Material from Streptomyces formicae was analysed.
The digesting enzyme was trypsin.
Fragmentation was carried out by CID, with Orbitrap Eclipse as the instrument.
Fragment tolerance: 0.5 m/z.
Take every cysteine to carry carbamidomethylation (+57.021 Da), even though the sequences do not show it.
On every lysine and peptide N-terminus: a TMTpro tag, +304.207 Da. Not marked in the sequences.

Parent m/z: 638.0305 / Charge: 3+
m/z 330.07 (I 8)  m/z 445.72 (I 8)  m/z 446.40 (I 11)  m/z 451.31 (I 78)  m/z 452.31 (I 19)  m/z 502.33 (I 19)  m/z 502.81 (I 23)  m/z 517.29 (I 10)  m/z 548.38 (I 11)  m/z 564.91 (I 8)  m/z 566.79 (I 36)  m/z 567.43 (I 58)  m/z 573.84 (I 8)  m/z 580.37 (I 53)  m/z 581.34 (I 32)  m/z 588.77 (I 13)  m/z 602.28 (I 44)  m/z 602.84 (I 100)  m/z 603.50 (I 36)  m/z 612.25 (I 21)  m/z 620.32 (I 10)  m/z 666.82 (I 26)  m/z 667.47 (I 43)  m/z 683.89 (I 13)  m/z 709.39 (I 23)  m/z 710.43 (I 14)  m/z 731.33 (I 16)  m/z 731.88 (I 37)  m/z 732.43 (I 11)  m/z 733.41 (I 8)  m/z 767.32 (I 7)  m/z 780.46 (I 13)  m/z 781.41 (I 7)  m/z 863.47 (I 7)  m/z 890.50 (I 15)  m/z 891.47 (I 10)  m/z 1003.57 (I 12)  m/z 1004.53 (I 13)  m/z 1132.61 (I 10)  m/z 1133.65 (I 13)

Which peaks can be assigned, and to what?
451.31 -> y1 +K, 580.37 -> y2 +E, 709.39 -> y3 +E, 780.46 -> y4 +A, 890.50 -> b5, 445.72 -> b5++, 1003.57 -> b6 +L, 502.33 -> b6++, 1132.61 -> b7 +E, 566.79 -> b7++, 602.84 -> b8++ +A, 666.82 -> b9++ +E, 731.88 -> b10++ +E, 1004.53 -> y6-H2O, 452.31 -> y1 13C, 781.41 -> y4 13C, 891.47 -> b5 13C

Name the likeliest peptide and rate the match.
1. IEETLLEAEEK (prob. 99%)